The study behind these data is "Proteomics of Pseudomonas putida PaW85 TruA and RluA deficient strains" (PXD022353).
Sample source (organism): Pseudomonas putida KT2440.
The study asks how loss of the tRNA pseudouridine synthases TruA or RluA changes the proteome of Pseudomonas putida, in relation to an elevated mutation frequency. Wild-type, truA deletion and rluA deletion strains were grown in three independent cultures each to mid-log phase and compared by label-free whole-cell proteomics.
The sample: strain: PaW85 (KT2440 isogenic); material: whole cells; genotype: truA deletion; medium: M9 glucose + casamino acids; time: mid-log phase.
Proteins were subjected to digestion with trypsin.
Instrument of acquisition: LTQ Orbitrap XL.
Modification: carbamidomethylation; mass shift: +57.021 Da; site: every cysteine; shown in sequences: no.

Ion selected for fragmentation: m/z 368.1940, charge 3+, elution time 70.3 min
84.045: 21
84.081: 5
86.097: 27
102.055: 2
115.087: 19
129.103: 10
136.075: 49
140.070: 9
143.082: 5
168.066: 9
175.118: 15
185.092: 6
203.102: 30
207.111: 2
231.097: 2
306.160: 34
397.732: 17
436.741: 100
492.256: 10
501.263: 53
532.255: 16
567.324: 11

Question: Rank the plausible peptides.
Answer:
  TEARLPEMR | near certain

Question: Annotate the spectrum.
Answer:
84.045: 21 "imm(E-H2O)"
84.081: 5 "unassigned"
86.097: 27 "imm(L/I)"
102.055: 2 "imm(E)"
115.087: 19 "unassigned"
129.103: 10 "unassigned"
136.075: 49 "unassigned"
140.070: 9 "unassigned"
143.082: 5 "unassigned"
168.066: 9 "unassigned"
175.118: 15 "y1"
185.092: 6 "unassigned"
203.102: 30 "a2"
207.111: 2 "unassigned"
231.097: 2 "b2"
306.160: 34 "y2"
397.732: 17 "unassigned"
436.741: 100 "y7 2+"
492.256: 10 "y8-H2O 2+"
501.263: 53 "y8 2+"
532.255: 16 "y4"
567.324: 11 "unassigned"

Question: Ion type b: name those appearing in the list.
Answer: b2.

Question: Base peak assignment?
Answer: Peak m/z 436.741 -> y7 2+: the last 7 residues (ARLPEMR), charge 2+.

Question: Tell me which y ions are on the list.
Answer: y1, y2, y4, y7 and y8.

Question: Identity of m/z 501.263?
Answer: Ion: y8 2+. m/z: 501.263. Corresponds to the last 8 residues (EARLPEMR), charge 2+.